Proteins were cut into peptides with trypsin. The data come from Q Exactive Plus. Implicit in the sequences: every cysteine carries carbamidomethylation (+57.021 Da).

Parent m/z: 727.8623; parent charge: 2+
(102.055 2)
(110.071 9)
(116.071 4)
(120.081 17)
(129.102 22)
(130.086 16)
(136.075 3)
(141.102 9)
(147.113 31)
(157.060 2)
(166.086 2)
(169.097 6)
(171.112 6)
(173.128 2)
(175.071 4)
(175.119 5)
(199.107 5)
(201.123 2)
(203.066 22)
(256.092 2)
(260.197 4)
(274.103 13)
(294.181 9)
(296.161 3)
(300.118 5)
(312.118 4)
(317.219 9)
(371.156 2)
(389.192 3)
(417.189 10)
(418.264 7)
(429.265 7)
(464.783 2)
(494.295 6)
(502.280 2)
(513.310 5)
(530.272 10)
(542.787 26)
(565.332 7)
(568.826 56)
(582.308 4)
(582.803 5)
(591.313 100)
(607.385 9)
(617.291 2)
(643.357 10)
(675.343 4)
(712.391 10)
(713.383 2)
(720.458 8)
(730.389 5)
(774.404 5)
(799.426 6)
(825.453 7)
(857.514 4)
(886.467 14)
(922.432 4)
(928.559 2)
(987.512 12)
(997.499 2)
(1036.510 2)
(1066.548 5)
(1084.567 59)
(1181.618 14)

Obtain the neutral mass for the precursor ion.
1453.710 Da, obtained as 2 × (m/z − 1.00728).

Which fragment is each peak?
- y1 +K, 147.113
- y2 +L, 260.197
- y3 +G, 317.219
- y4 +T, 418.264
- y5 +F, 565.332
- y7 +SF, 799.426
- y8 +S, 886.467
- y9 +T, 987.512
- y10 +P, 1084.567
- y10++, 542.787
- y11 +P, 1181.618
- y11++, 591.313
- b2 +SD, 203.066
- b3 +A, 274.103
- b4 +P, 371.156
- y1-H2O, 129.102
- y1-NH3, 130.086
- y10-H2O, 1066.548
- y11-H2O++, 582.308
- y11-NH3++, 582.803
- y13-H2O++, 675.343
- b3-H2O, 256.092
- a2, 175.071
- internal AP-CO, 141.102
- internal AP, 169.097
- internal GL, 171.112
- internal PT, 199.107
- internal PPT, 296.161
- internal PPTSSF, 617.291
- F immonium, 120.081

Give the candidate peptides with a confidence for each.
SDAPPTSSFFTGLK
Estimated confidence: very high, 99%

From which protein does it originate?
SH3 domain-binding protein 4 (Sh3bp4, Q921I6), residues 256 to 269.

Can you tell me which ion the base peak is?
m/z 591.313 is assigned as y11++, that is, the last 11 residues (PPTSSFFTGLK), charge 2+.

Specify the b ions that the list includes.
b2, b3 and b4.